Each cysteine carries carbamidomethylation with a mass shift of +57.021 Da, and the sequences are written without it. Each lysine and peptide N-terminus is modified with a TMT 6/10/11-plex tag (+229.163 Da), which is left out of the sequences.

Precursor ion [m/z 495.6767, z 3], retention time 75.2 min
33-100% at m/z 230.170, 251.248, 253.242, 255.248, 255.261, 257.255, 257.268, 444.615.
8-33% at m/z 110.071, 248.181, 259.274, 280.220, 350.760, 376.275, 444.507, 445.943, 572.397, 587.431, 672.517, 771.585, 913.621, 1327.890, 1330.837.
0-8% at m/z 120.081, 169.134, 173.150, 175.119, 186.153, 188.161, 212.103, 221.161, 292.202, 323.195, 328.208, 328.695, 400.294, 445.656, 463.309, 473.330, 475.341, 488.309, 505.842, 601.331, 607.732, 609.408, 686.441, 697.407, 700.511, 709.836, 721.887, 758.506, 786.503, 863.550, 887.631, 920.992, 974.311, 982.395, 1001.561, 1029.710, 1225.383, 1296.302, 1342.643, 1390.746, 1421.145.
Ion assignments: 376.275: y1 | 475.341: y2 | 572.397: y3 | 686.441: y4 | 587.431: b1 | 700.511: b2 | 350.760: b2++ | 400.294: b3++ | 913.621: b4 | 505.842: b5++ | 672.517: a2 | 771.585: a3 | 230.170: tag ion
Best hit: KLVNPVK
Confidence in the match: high, 99%
PTMs: only the fixed ones
Molecular formula: C61[13C]12H128N13[15N]3O15
Calculated monoisotopic mass: 1484.0059 Da
Matched intensity: 23%
Bond coverage: 6 of 6
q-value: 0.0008
Protein's organism: Cyprinodon variegatus
Measured neutral mass: 1484.008 Da

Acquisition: Sample: Cyprinodon variegatus. The sample: run type: fraction series; material: liver; sex: male; TMT mix: 5 ethinyl estradiol 100 ng/L pools and 5 solvent control (DMSO) pools; time: 7 days exposure. The peptides result from digestion with trypsin. The instrument in this experiment was LTQ Orbitrap Elite.